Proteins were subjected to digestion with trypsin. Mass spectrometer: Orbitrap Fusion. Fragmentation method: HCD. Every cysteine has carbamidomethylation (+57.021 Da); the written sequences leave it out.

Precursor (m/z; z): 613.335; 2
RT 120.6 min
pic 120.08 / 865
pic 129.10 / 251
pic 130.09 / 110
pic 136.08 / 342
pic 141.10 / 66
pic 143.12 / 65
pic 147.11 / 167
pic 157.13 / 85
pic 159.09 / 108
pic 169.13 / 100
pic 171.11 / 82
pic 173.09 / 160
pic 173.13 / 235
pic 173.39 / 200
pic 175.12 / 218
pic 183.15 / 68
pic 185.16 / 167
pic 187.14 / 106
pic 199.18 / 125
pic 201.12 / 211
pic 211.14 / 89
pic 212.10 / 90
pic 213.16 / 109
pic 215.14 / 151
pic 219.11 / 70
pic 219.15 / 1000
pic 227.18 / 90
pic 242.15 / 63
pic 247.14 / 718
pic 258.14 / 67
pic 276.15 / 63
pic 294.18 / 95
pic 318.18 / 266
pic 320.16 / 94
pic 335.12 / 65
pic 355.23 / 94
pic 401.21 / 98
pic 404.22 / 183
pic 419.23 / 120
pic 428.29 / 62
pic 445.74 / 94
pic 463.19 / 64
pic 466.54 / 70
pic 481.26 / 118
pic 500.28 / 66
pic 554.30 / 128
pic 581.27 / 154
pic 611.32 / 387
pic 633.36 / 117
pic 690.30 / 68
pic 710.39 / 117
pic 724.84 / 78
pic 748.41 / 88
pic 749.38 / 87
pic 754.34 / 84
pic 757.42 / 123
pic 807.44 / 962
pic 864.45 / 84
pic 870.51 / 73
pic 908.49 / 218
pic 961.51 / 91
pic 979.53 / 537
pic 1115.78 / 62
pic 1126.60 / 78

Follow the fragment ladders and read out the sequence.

The precursor at m/z 613.335 with charge 2+ has a neutral mass of 1224.655 Da.

Stepping through the y ions from the C-terminus, beginning from water plus a proton (19.018):
y1 147.11: +128.09 = K
y2 294.18: +147.07 = F
y4 554.30: +260.12 = a gap that fits L/I + M(+15.99), or P + Y (order open)
y5 611.32: +57.02 = G
y6 710.39: +99.07 = V
y7 807.44: +97.05 = P
y8 908.49: +101.05 = T
y9 979.53: +71.04 = A
y10 1126.60: +147.07 = F
End of the y ladder to MH+: 99.06 = V

b ions, from the N-terminus, starting at a proton (1.007):
b2 247.14: +246.13 = a gap that fits F + V (order open)
b3 318.18: +71.04 = A
b4 419.23: +101.05 = T

From these steps alone: VFATPVG<gap 260.12>FK.

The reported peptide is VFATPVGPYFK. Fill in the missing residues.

260.12: PY, 260.116 by calculation
Whole peptide: calculated 1224.654 Da, measured 1224.655.

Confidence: 99%
Explained peaks: [(219.15, "a(2)"), (807.44, "y(7)"), (120.08, "imm. F"), (247.14, "b(2)"), (979.53, "y(9)"), (611.32, "y(5)"), (136.08, "imm. Y"), (318.18, "b(3)"), (129.10, "y(1)-H2O"), (908.49, "y(8)"), (404.22, "y(7) 2+"), (147.11, "y(1)"), (173.09, "AT internal"), (554.30, "y(4)"), (419.23, "b(4)"), (481.26, "y(9)-H2O 2+"), (710.39, "y(6)"), (130.09, "y(1)-NH3"), (401.21, "b(4)-H2O"), (294.18, "y(2)"), (320.16, "FAT internal"), (445.74, "y(8)-H2O 2+"), (961.51, "y(9)-H2O"), (1126.60, "y(10)"), (219.11, "FA internal")]